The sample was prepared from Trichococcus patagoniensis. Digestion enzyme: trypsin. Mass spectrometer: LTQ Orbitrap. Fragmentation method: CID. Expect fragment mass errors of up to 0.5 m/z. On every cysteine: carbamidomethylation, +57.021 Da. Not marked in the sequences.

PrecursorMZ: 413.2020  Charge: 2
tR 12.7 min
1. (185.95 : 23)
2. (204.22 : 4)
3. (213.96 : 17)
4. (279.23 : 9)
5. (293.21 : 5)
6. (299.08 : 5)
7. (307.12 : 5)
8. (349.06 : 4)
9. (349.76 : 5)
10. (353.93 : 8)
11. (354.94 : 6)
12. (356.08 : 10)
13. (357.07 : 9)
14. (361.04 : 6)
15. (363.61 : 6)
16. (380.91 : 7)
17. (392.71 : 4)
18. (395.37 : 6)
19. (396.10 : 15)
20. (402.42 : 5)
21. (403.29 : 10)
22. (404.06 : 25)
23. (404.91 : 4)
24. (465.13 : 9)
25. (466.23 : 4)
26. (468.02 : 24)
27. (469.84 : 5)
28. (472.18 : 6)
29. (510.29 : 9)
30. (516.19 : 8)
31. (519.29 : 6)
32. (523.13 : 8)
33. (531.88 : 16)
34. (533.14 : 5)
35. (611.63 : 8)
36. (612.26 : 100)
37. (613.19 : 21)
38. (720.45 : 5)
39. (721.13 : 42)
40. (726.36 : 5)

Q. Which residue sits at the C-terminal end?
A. K, lysine.

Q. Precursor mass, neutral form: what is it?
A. The m/z less the proton mass (1.00728), all multiplied by 2, is 824.389 Da.

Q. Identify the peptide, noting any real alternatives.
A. NVM[+15.9949]NFGK - good, 90%

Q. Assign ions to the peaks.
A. y2 (204.22), y4 (465.13), y5 (612.26), y6++ (356.08), b2 (213.96), b3 (361.04), a2 or y2-H2O (185.95), prec-H2O++ (404.06), y4 13C (466.23), y5 13C (613.19)